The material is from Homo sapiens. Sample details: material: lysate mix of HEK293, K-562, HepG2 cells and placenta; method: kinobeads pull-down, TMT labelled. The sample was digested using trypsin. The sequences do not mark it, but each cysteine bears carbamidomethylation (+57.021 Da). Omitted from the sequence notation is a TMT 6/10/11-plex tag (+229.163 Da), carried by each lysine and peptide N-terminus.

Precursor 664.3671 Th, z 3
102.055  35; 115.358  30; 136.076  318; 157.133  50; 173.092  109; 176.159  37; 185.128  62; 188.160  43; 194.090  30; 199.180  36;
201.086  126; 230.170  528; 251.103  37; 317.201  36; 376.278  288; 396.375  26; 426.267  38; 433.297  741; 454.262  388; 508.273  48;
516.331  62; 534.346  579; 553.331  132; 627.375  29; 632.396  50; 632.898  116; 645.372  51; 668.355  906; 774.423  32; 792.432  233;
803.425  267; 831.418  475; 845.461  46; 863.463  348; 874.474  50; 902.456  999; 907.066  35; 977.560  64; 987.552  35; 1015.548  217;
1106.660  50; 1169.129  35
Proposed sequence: SHVDYALIAEETGK
Probability: 99%
Modified residues: only the fixed ones; Molecular formula: C83[13C]8H145N19[15N]2O28; Calculated mass: 1990.0777 Da; Precursor error: +0.9 ppm; Bond coverage: 12 of 13; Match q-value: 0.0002; Observed mass: 1990.079 Da; Termini: one end was not made by the enzyme
Annotation:
y1: 376.28
y2: 433.30
y3: 534.35
y5: 792.43
y6: 863.46
b1: 317.20
b2: 454.26
b3: 553.33
b4: 668.36
b5: 831.42
b6: 902.46
b7: 1015.55
b7²⁺: 508.27
y3-H2O: 516.33
y4-H2O: 645.37
y5-H2O: 774.42
y6-H2O: 845.46
a2: 426.27
a5: 803.43
int. AL-CO: 157.13
int. AE-CO: 173.09
int. AL: 185.13
int. AE: 201.09
imm E: 102.06
imm Y: 136.08
tag ion: 230.17